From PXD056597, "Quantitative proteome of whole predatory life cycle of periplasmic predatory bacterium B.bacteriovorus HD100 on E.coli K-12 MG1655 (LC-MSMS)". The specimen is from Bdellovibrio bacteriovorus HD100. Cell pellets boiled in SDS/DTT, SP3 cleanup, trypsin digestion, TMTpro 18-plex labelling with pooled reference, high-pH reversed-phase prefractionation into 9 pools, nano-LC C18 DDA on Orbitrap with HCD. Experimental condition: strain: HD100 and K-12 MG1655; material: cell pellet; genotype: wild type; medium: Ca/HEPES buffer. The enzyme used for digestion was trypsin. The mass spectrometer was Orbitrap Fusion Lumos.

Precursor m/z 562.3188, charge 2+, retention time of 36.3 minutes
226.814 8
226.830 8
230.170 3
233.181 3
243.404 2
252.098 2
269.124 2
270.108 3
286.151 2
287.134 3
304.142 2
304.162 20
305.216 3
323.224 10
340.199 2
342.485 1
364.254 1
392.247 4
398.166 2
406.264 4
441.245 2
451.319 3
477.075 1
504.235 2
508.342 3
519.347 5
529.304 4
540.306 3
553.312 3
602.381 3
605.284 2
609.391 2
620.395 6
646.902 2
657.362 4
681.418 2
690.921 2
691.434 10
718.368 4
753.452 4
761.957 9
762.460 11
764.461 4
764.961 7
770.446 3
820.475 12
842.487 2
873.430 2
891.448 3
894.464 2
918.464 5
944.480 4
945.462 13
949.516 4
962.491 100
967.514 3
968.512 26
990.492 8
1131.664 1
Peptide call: [TMTpro]-TLTAEER
Posterior probability: 99%
Explained intensity: 22%
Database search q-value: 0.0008
Protein match: Adventurous gliding motility protein U (Bd2374, Q6MKL4)
Species: Bdellovibrio bacteriovorus
Precursor neutral mass: 1122.623 Da
Order not shown by the fragments: none
Ion assignments: {"304.162": "y2 +ER", "504.235": "y4 +AE", "605.284": "y5 +T", "718.368": "y6 +L", "406.264": "b1 +[TMTpro]-T", "519.347": "b2 +L", "620.395": "b3 +T", "691.434": "b4 +A", "820.475": "b5 +E", "949.516": "b6 +E", "286.151": "y2-H2O", "287.134": "y2-NH3", "602.381": "b3-H2O", "553.312": "p-H2O++", "305.216": "tag ion"}